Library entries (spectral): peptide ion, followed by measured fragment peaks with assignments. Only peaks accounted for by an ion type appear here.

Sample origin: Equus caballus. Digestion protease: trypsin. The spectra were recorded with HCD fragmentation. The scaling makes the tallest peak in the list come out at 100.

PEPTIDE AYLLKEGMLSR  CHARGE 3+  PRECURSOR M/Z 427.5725
157.108, 5 y1-H2O+
158.093, 16 y1-NH3+
173.129, 11 internal-LS-CO
175.119, 68 y1+
201.124, 6 internal-LS
207.113, 87 a2+
235.106, 14 b2+
242.187, 7 internal-LK
245.126, 12 y2-NH3+
262.152, 11 y2+
318.113, 10 internal-EGM
375.237, 11 y3+
402.207, 7 y7-NH3++
410.720, 18 y7++
501.279, 4 b9-H2O++
506.275, 6 y4+
563.297, 67 y5+
674.329, 16 y6-H2O+
692.340, 100 y6+
803.410, 5 y7-NH3+
820.436, 50 y7+
Conf.: almost certain

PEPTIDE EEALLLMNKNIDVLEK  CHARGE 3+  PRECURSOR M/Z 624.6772
147.113, 100 y1+
157.133, 71 internal-AL-CO
185.129, 52 internal-AL
199.180, 93 internal-LL-CO
201.087, 23 internal-EA
217.137, 40 internal-LM-CO
227.175, 77 internal-LL
228.134, 23 internal-NI
231.097, 75 a2+
241.082, 69 b2-H2O+
243.144, 28 internal-NK
245.130, 19 internal-LM
258.144, 71 y2-H2O+
259.091, 47 b2+
276.155, 67 y2+
298.212, 31 internal-ALL
312.118, 71 b3-H2O+
389.239, 49 y3+
425.203, 69 b4-H2O+
442.229, 23 internal-NIDV
488.308, 56 y4+
536.804, 21 y9++
538.292, 25 b5-H2O+
602.322, 36 y10++
603.336, 53 y5+
658.865, 47 y11++
715.406, 48 y12++
830.463, 76 y7+
958.553, 33 y8+
1072.603, 44 y9+
1203.647, 37 y10+
Conf.: almost certain

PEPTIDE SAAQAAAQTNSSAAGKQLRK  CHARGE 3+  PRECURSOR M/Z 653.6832
143.082, 20 internal-AA
159.077, 87 b2+
172.108, 6 internal-AQ-CO
200.103, 100 internal-AQ
212.103, 17 b3-H2O+
214.118, 5 internal-AAA
230.114, 51 b3+
271.141, 40 internal-AAQ
301.151, 17 internal-AQT
342.178, 9 internal-AAQA
358.173, 7 b4+
411.203, 5 b5-H2O+
412.184, 6 b5-NH3+
429.208, 11 b5+
523.309, 8 y10++
544.356, 25 y4+
580.334, 11 y11++
622.335, 7 y12-NH3++
630.854, 49 y12++
685.878, 20 y13-H2O++
686.374, 29 y13-NH3++
694.888, 27 y13++
721.397, 7 y14-H2O++
721.894, 9 y14-NH3++
729.478, 32 y6+
730.392, 42 y14++
756.913, 8 y15-H2O++
765.923, 60 y15++
792.425, 8 y16-H2O++
792.929, 16 y16-NH3++
800.509, 35 y7+
801.432, 67 y16++
856.962, 20 y17-NH3++
865.476, 7 y17++
871.551, 24 y8+
900.996, 19 y18++
958.579, 28 y9+
1045.614, 21 y10+
1159.651, 41 y11+
1243.683, 8 y12-NH3+
1260.713, 41 y12+
Conf.: almost certain

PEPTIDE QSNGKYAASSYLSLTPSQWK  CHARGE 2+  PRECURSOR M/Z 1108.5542
147.113, 4 y1+
159.091, 8 Imm-W
186.124, 11 internal-GK
198.087, 5 b2-H2O+
216.098, 8 b2+
295.140, 13 internal-PSQ-H2O
312.130, 4 b3-H2O+
313.114, 4 b3-NH3+
313.150, 19 internal-PSQ
316.164, 5 y2-NH3+
333.192, 22 y2+
369.151, 4 b4-H2O+
370.133, 9 b4-NH3+
387.159, 5 b4+
414.198, 4 internal-TPSQ
443.240, 7 y3-H2O+
444.225, 8 y3-NH3+
461.251, 7 y3+
497.246, 9 b5-H2O+
498.234, 5 b5-NH3+
499.230, 10 internal-PSQW
548.283, 9 y4+
627.323, 8 y5-H2O+
645.335, 100 y5+
660.308, 6 b6-H2O+
661.296, 17 b6-NH3+
678.326, 4 b6+
728.370, 4 y6-H2O+
731.346, 3 b7-H2O+
732.337, 8 b7-NH3+
746.382, 29 y6+
749.358, 4 b7+
803.375, 4 b8-NH3+
820.391, 4 b8+
859.469, 7 y7+
946.499, 19 y8+
1059.584, 7 y9+
1099.548, 7 precursor-H2O++
1100.045, 15 precursor-NH3++
1222.649, 6 y10+
1309.668, 6 y11+
1396.712, 13 y12+
1467.750, 12 y13+
1538.775, 10 y14+
1701.852, 11 y15+
Conf.: almost certain

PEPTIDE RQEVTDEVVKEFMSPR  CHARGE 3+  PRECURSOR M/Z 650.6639
157.109, 4 y1-H2O+
158.093, 3 y1-NH3+
173.129, 2 internal-VT-CO
175.119, 11 y1+
201.123, 4 internal-VT
217.082, 5 internal-TD
228.170, 8 internal-VK
245.076, 8 internal-DE
255.145, 21 y2-NH3+
272.171, 11 y2+
277.118, 3 internal-EF
285.167, 3 b2+
298.663, 2 b5-H2O++
342.177, 6 y3-NH3+
346.124, 4 internal-TDE
359.203, 11 y3+
414.209, 9 b3+
429.702, 3 b7++
439.215, 4 y7-NH3++
447.728, 15 y7++
490.244, 18 y4+
497.261, 5 y8++
513.277, 12 b4+
596.315, 4 b5-H2O+
611.321, 3 y10++
614.325, 8 b5+
637.312, 60 y5+
644.658, 2 precursor-H2O+++
644.990, 4 precursor-NH3+++
648.336, 4 b11-H2O++
657.342, 7 b11++
712.326, 10 b6-NH3+
729.351, 69 b6+
748.343, 10 y6-H2O+
766.354, 85 y6+
830.400, 13 a7+
841.370, 6 b7-NH3+
858.394, 100 b7+
876.431, 3 y7-H2O+
877.426, 5 y7-NH3+
894.450, 65 y7+
929.468, 21 a8+
940.440, 4 b8-NH3+
957.464, 48 b8+
993.518, 29 y8+
1028.535, 27 a9+
1056.531, 26 b9+
1092.586, 3 y9+
1184.618, 2 b10+
Conf.: almost certain